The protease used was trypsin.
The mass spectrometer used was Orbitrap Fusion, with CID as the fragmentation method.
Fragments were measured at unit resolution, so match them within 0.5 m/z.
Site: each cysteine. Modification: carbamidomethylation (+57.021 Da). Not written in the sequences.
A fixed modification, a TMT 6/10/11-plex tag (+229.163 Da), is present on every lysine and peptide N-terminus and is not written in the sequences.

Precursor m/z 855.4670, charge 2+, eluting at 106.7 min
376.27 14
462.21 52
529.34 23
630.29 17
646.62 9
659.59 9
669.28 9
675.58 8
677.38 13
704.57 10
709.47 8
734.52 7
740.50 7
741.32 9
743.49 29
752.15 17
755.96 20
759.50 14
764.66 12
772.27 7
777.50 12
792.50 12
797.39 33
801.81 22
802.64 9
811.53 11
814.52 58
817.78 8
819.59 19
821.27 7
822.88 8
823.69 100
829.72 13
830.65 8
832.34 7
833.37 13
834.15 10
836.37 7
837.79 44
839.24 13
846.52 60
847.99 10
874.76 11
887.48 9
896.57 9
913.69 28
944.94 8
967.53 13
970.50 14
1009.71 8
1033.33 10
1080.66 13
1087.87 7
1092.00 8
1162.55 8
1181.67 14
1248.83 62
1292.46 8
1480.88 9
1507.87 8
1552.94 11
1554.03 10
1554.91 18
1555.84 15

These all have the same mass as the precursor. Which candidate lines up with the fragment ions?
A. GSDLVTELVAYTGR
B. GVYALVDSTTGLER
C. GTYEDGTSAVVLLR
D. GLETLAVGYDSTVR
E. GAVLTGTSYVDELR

D, that is, GLETLAVGYDSTVR. Matched fragment ions of the b and y series: 3 for A, 1 for B, 0 for C, 14 for D and 1 for E.

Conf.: very high, 99%
Peak annotations: 462.21 = y4, 529.34 = b3, 630.29 = b4, 740.50 = y6, 743.49 = b5, 797.39 = y7, 814.52 = b6, 846.52 = prec-18(2+), 896.57 = y8, 913.69 = b7, 967.53 = y9, 970.50 = b8, 1080.66 = y10, 1181.67 = y11, 1248.83 = b10, 1507.87 = a13